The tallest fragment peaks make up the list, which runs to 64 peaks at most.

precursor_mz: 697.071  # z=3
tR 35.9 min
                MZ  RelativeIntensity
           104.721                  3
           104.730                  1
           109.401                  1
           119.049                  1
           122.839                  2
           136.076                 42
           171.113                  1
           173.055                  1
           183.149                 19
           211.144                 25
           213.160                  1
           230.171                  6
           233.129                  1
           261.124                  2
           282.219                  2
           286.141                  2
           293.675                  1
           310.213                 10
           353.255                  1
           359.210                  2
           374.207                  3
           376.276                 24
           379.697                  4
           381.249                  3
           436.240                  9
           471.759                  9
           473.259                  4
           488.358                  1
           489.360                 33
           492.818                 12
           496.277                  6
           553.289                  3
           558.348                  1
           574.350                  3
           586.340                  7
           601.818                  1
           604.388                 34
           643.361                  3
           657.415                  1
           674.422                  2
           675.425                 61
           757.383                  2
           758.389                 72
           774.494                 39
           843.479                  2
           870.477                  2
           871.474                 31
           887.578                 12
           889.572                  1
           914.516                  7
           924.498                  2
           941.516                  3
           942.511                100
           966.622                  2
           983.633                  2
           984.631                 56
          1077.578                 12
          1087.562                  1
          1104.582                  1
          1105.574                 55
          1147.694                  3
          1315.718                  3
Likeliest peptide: [+229.1629]-EGGLGDLAYPLVADLK[+229.1629]
Match confidence: confident
Other possibilities: none in contention
Chemical formula: C90[13C]8H159N19[15N]2O28
Matched intensity: 93%
Precursor neutral mass: 2088.191 Da
Peak annotations:
136.076 imm(Y)
171.113 internal GL
173.055 internal GD
183.149 internal PL-CO
211.144 internal PL
213.160 internal LV
230.171 cleaved tag
233.129 internal YP-CO
261.124 internal YP
286.141 internal LGD
310.213 internal PLV
359.210 b1
374.207 internal YPL
376.276 y1
381.249 internal PLVA
473.259 b3
489.360 y2
492.818 y7²⁺
496.277 internal PLVAD
558.348 a4
574.350 y8²⁺
586.340 b4
604.388 y3
643.361 b5
657.415 y4-H2O
675.425 y4
758.389 b6
774.494 y5
843.479 a7
871.474 b7
887.578 y6
914.516 a8
924.498 b8-H2O
942.511 b8
966.622 y7-H2O
984.631 y7
1077.578 a9
1087.562 b9-H2O
1105.574 b9
1147.694 y8
1315.718 b11

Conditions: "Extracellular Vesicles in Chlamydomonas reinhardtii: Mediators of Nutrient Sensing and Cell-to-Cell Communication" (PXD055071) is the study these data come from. The sample analysed here came from Chlamydomonas reinhardtii. The sample: material: extracellular vesicles from culture medium. Proteins were digested with trypsin. MS/MS on Orbitrap Fusion, fragmentation by HCD.